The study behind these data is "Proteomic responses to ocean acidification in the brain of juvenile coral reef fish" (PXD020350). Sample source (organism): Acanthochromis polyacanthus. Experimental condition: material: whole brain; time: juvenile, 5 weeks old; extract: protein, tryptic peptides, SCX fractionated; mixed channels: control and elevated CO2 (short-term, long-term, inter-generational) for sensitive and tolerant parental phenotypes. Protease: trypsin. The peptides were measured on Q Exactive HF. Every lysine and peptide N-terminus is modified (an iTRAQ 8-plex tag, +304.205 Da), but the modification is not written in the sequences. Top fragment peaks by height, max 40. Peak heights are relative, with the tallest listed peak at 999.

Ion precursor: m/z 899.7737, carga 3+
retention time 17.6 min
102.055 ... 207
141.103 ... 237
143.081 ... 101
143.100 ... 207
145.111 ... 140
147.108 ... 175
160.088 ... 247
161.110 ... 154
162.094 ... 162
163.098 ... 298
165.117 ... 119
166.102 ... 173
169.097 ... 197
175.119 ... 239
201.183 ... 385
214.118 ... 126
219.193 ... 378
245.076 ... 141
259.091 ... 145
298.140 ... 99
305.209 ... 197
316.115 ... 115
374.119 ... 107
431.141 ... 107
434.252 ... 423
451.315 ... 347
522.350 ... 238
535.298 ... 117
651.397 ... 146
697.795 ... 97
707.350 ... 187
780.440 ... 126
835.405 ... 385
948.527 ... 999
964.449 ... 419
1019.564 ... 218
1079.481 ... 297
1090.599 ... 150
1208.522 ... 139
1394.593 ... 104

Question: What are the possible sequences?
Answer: ETGDGAEN(deam)EEGAAAAAPAEEAK
Chance of being right: 99%

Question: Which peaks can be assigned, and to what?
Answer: Imm-E 102.055, int AP-28 141.103, int AA 143.081, int AP 169.097, int AAA 214.118, int EN(deam) 245.076, int EE 259.091, int PAE 298.140, whole tag 305.209, int AEN(deam) 316.115, int EN(deam)E 374.119, int N(deam)EEG 431.141, b1 434.252, y1 451.315, y2 522.350, b2 535.298, y3 651.397, b4 707.350, y4 780.440, b6 835.405, y6 948.527, b7 964.449, y7 1019.564, b8 1079.481, y8 1090.599, b9 1208.522, b11 1394.593

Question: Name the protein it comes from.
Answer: Myristoylated alanine-rich C-kinase substrate (A0A3Q1FGA3), residues 144 to 165.

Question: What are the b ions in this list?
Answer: b1, b2, b4, b6, b7, b8, b9 and b11.

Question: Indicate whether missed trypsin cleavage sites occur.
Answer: No.